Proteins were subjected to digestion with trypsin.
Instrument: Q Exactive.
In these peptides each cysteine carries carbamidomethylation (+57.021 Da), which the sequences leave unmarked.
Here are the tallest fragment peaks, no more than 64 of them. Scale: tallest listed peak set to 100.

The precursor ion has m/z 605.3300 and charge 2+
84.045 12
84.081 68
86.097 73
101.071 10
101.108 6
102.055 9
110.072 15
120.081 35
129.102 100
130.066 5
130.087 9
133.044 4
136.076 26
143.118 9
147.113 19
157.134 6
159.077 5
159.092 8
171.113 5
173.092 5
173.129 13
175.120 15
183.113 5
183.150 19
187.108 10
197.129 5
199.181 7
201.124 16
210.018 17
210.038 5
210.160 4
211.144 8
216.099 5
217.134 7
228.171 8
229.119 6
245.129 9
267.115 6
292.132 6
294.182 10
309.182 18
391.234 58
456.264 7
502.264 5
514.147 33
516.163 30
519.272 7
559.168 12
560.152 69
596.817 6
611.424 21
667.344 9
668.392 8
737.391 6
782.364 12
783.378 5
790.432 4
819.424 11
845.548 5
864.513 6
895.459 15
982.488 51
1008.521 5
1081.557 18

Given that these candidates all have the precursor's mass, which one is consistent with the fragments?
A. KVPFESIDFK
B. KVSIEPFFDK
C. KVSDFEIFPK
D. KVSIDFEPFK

Answer: D (KVSIDFEPFK). How many b and y ions does each candidate match? 5 for A, 6 for B, 7 for C and 10 for D.

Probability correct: 99%
Peak assignments: imm(E-H2O) = 84.045; imm(K-NH3) = 84.081; imm(L/I) = 86.097; a1 = 101.108; imm(E) = 102.055; imm(F) = 120.081; y1-H2O = 129.102; y1-NH3 = 130.087; y1 = 147.113; b2-H2O = 210.160; b2-NH3 = 211.144; b2 = 228.171; y2 = 294.182; y3 = 391.234; y4-H2O = 502.264; p-NH3^2 = 596.817; y5 = 667.344; y6 = 782.364; b7 = 819.424; y7 = 895.459; y8 = 982.488; y9 = 1081.557